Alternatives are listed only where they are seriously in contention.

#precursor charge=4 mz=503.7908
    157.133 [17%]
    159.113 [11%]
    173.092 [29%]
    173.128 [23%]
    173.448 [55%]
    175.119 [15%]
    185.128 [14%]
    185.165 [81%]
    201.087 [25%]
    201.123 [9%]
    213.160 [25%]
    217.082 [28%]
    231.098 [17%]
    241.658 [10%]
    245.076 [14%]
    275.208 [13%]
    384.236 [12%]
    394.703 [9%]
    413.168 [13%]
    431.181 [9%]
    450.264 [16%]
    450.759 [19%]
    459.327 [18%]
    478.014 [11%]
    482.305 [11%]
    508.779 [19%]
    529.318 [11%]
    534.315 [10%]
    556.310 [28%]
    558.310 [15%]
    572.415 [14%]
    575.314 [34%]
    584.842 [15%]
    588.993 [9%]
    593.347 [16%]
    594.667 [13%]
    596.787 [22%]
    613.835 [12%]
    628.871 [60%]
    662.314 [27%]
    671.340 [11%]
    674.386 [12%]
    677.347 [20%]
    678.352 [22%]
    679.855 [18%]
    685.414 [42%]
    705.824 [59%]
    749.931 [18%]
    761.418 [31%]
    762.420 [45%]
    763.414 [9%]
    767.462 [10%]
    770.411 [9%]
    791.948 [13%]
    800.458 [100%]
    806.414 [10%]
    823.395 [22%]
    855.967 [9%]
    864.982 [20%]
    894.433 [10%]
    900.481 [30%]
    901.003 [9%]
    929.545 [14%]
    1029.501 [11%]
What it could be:
1. VIAETEIAQKNNELAIKK - 99%
Mods: none
Mass error: +1.4 ppm
Share of listed intensity explained: 37%
Bond coverage: 12 of 17
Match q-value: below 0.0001
Precursor neutral mass: 2011.134 Da
Order not fixed by the main ion series: V1-I2, N11-E13, A15-I16
Fragment assignments: 275.208 -> y2; 459.327 -> y4; 572.415 -> y5; 929.545 -> y8; 529.318 -> y9 2+; 593.347 -> y10 2+; 628.871 -> y11 2+; 685.414 -> y12 2+; 749.931 -> y13 2+; 800.458 -> y14 2+; 864.982 -> y15 2+; 900.481 -> y16 2+; 213.160 -> b2; 584.842 -> y10-NH3 2+; 791.948 -> y14-NH3 2+; 855.967 -> y15-H2O 2+; 185.165 -> a2

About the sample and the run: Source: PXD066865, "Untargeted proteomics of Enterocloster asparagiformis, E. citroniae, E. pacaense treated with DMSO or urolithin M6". Sample conditions: material: cell lysate; treatment: vehicle (DMSO); time: 4 h. The digesting enzyme was trypsin. Instrument for these spectra: Orbitrap Fusion.